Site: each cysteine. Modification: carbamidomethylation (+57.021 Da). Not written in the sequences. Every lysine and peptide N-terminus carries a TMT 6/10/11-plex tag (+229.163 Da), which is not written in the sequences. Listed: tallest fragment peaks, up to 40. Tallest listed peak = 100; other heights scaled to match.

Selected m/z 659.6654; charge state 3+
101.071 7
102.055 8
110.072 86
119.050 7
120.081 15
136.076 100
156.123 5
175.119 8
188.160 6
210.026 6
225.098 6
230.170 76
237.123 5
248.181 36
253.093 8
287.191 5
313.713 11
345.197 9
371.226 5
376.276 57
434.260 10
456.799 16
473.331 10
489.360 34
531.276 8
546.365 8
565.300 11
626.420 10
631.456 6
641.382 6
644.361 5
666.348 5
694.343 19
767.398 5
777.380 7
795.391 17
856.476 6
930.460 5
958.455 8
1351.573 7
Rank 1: GFMETYYDDHLK - 99%
Chemical formula: C85[13C]8H135N17[15N]2O26S; Precursor error: -0.6 ppm; Explained intensity: 78%; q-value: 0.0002; From protein: Apolipoprotein C-IV (APOC4, Q3SYR5); Taxon: Bos taurus; Measured neutral mass: 1975.974 Da
Peak labels:
101.071 7 none
102.055 8 immonium E
110.072 86 immonium H
119.050 7 none
120.081 15 immonium F
136.076 100 immonium Y
156.123 5 none
175.119 8 none
188.160 6 none
210.026 6 none
225.098 6 internal-DH-CO
230.170 76 whole tag
237.123 5 none
248.181 36 none
253.093 8 internal-DH
287.191 5 b(1)
313.713 11 y(3)++
345.197 9 none
371.226 5 y(4)++
376.276 57 y(1)
434.260 10 b(2)
456.799 16 none
473.331 10 none
489.360 34 y(2)
531.276 8 none
546.365 8 none
565.300 11 b(3)
626.420 10 y(3)
631.456 6 none
641.382 6 none
644.361 5 none
666.348 5 a(4)
694.343 19 b(4)
767.398 5 a(5)
777.380 7 b(5)-H2O
795.391 17 b(5)
856.476 6 y(5)
930.460 5 a(6)
958.455 8 b(6)
1351.573 7 b(9)

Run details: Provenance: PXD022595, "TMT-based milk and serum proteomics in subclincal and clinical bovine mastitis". The sample was obtained from Bos taurus. Peptides were generated by digestion with trypsin. MS/MS acquired on Q Exactive.